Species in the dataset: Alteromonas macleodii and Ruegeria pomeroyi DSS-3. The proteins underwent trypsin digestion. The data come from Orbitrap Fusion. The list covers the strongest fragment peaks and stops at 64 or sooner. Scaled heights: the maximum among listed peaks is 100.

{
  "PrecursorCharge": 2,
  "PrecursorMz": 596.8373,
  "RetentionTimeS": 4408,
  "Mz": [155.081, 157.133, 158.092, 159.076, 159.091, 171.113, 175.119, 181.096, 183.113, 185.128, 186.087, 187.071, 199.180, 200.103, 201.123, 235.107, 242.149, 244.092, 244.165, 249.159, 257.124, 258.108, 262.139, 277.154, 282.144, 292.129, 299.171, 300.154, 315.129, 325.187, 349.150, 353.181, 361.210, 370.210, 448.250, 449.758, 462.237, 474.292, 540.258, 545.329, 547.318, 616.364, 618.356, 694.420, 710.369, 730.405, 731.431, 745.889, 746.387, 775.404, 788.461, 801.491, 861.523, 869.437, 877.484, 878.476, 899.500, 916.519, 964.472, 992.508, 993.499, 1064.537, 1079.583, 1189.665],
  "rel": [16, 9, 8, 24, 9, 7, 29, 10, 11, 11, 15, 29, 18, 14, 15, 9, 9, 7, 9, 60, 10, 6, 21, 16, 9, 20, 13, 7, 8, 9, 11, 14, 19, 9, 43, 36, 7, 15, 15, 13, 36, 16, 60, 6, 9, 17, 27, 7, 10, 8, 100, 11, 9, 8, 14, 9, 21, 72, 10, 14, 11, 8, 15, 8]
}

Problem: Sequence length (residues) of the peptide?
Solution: A total of 11 residues.

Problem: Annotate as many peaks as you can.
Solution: 175.119 [y1] | 448.250 [y4] | 547.318 [y5] | 618.356 [y6] | 788.461 [y8] | 916.519 [y9] | 1079.583 [y10] | 277.154 [b2] | 462.237 [b4] | 158.092 [y1-NH3] | 899.500 [y9-NH3] | 449.758 [y9-H2O 2+] | 249.159 [a2] | 157.133 [internal LA-CO] | 171.113 [internal GL] | 185.128 [internal LA] | 186.087 [internal QG] | 242.149 [internal GLA] | 292.129 [internal YQ] | 299.171 [internal QGL] | 349.150 [internal YQG] | 370.210 [internal QGLA]

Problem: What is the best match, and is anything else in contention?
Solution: IYQGLAVSVSR
How sure: 99%
Alternatives: n/a
Probably mixed in: GAADFNAALVDK [z=2] - 200.103 [b3] | 262.139 [y2] | 315.129 [b4] | 361.210 [y3] | 474.292 [y4] | 545.329 [y5] | 616.364 [y6] | 730.405 [y7] | 992.508 [y9]